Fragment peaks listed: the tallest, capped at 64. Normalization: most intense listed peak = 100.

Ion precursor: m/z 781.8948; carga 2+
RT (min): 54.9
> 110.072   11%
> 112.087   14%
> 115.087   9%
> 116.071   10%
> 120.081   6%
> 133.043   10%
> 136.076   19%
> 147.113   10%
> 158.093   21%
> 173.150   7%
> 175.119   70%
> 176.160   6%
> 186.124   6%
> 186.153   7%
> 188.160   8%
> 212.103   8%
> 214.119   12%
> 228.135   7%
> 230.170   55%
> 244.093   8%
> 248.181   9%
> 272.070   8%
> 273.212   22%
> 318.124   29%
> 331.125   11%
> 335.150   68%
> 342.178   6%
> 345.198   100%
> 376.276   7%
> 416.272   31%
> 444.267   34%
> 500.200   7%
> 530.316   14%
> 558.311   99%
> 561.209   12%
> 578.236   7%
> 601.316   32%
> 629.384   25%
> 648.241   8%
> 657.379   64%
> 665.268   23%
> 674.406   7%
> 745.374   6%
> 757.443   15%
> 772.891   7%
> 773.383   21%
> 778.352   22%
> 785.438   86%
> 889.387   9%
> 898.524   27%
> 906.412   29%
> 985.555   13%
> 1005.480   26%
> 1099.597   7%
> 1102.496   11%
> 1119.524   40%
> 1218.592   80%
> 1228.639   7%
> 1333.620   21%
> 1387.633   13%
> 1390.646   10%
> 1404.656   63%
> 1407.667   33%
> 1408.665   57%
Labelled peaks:
175.119	y1 +R
335.150	y2 +C(cam)
578.236	y4 +NE
665.268	y5 +S
778.352	y6 +L
906.412	y7 +Q
1005.480	y8 +V
1119.524	y9 +N
1218.592	y10 +V
345.198	b1 +(tmt)-D
444.267	b2 +V
558.311	b3 +N
657.379	b4 +V
785.438	b5 +Q
898.524	b6 +L
985.555	b7 +S
1099.597	b8 +N
1228.639	b9 +E
158.093	y1-17
318.124	y2-17
561.209	y4-17
648.241	y5-17
889.387	y7-17
1102.496	y9-17
416.272	a2
530.316	a3
629.384	a4
757.443	a5
772.891	parent-18(2+)
773.383	parent-17(2+)
186.124	internal VN-28
214.119	internal VN
228.135	internal VQ
244.093	internal NE
331.125	internal SNE
342.178	internal NVQ
112.087	imm. R-17
133.043	imm. C(cam)
230.170	cleaved tag
Leading candidate: (tmt)-DVNVQLSNEC(cam)R (confidence 0.99)
Modified residues: a TMT 6/10/11-plex tag on the N-terminus and carbamidomethylation on C10; Molecular formula: C60[13C]4H108N19[15N]O23S; Theoretical neutral mass: 1561.7721 Da; Error: +1.9 ppm; Matched intensity: 74%

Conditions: Taxon: Drosophila melanogaster. Sample conditions: extract: iPOND streptavidin pull-down of EdU-labelled nascent chromatin; multiplexed conditions: EdU pulse and thymidine chase replicates. Protein digestion was performed with trypsin. Dissociation method: HCD.